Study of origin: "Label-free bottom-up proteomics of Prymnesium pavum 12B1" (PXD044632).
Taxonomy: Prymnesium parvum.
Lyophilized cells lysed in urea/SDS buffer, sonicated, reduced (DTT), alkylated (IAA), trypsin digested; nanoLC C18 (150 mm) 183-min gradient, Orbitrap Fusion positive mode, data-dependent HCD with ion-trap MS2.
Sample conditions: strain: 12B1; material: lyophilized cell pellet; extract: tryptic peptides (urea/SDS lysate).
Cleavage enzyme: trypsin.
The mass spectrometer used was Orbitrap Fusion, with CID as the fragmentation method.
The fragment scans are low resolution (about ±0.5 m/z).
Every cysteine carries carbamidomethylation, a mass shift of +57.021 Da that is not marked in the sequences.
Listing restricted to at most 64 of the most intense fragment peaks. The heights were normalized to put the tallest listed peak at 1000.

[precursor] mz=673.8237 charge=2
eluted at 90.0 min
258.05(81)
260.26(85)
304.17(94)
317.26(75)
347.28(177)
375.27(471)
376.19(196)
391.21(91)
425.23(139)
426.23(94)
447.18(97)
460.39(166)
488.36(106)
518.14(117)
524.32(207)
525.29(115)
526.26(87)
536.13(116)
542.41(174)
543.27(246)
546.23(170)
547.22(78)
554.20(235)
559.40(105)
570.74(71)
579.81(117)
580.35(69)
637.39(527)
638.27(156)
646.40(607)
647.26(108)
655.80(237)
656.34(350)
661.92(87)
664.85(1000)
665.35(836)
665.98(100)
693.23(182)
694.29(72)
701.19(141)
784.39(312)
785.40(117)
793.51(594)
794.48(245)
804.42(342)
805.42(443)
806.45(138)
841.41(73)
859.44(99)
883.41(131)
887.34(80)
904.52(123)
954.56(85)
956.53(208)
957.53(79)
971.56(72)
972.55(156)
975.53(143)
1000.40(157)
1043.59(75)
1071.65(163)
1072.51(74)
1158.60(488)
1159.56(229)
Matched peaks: precursor-18(2+) at 664.85, y6 at 646.40, y7 at 793.51, y10 at 1158.60, y7 iso1 at 794.48, b5 at 554.20, y10 iso1 at 1159.56, y8 at 956.53, y3 at 347.28, y4 at 460.39, y9 at 1071.65, b9 at 1000.40, b6 at 701.19, y10(2+) at 579.81, y6 iso1 at 647.26, b4 at 391.21, y2 at 260.26, b3-18 at 258.05, b8 at 887.34, y8 iso1 at 957.53, y9 iso1 at 1072.51, y10-18(2+) at 570.74
What it could be: {"STSDYFGELSLK": "99%"}
PTMs: none; Chemical formula: C60H91N13O22; Calculated monoisotopic mass: 1345.6402 Da; Precursor error: -5.4 ppm; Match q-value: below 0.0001; Protein: cGMP-dependent protein kinase (AB1Y20_003883, A0AB34J666); Residues: 518-529; Taxon: Prymnesium parvum